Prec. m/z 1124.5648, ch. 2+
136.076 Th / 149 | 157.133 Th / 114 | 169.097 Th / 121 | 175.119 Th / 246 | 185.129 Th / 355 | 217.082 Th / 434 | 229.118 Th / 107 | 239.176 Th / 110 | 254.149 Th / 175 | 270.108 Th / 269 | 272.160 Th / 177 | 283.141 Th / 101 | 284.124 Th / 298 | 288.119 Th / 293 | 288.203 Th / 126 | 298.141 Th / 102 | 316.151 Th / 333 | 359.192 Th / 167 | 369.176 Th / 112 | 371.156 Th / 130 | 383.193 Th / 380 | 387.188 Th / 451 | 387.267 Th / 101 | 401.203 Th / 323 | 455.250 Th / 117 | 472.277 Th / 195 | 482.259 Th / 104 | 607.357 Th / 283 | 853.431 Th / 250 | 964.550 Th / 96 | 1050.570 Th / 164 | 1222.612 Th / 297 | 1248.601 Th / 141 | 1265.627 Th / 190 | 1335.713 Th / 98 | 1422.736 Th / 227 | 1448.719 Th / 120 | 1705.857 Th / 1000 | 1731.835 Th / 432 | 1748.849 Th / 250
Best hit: no confident match
Neutral mass: 2247.115 Da

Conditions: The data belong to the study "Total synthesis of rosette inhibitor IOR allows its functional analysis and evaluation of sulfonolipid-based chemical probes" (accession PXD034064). The protein sample was treated with trypsin for digestion.